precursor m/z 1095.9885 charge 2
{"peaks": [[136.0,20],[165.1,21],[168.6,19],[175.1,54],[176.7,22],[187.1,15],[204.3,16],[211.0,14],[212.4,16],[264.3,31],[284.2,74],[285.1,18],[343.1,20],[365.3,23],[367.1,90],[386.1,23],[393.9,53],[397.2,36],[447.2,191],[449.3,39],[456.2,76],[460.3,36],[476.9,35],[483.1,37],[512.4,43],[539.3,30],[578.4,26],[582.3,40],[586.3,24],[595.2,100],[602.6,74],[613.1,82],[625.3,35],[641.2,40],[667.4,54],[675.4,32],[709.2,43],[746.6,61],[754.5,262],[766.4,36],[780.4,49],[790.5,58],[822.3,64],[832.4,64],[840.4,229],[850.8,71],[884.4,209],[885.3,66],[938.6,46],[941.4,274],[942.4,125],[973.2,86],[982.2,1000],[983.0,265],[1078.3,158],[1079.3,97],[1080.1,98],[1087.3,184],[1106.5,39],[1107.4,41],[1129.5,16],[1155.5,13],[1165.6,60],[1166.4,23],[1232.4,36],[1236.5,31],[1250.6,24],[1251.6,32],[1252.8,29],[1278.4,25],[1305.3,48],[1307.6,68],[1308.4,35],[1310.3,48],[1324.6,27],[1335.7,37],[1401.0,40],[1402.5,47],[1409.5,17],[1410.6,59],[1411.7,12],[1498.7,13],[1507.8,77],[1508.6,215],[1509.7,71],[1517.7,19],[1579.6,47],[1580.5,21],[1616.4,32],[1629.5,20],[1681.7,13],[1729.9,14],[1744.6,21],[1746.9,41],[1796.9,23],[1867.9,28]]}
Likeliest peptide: (+42.01)-ADPADTAPSSASHGPPAGDGSQR, 99%
Formula: C88H135N29O37
Monoisotopic mass: 2189.9574 Da
Error: +2.3 ppm
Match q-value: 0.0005
Source protein: (E3-independent) E2 ubiquitin-conjugating enzyme (ube2o.S, A0A1L8EMX4)
Protein's organism: Xenopus laevis
Neutral mass: 2189.962 Da
What each peak is: 175.1 -> y1; 447.2 -> y4; 884.4 -> y9; 941.4 -> y10; 1078.3 -> y11; 1165.6 -> y12; 1236.5 -> y13; 1410.6 -> y15; 1507.8 -> y16; 754.5 -> y16(2+); 982.2 -> y21(2+); 397.2 -> b4; 512.4 -> b5; 613.1 -> b6; 1250.6 -> b13; 1307.6 -> b14; 1744.6 -> b19; 973.2 -> y21-18(2+); 211.0 -> b2-18; 595.2 -> b6-18; 1232.4 -> b13-18; 840.4 -> a9 or y18(2+); 885.3 -> y9+i; 942.4 -> y10+i; 1079.3 -> y11+i; 1166.4 -> y12+i; 1308.4 -> b14+i; 1411.7 -> y15+i

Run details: This sample is of Xenopus laevis origin. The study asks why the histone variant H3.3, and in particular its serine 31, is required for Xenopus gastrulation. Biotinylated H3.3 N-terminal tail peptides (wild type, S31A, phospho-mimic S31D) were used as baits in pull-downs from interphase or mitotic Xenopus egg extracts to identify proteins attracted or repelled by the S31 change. The enzyme used for digestion was trypsin. MS/MS on Orbitrap Fusion, fragmentation by HCD. MS2 resolution: low (0.5 m/z tolerance).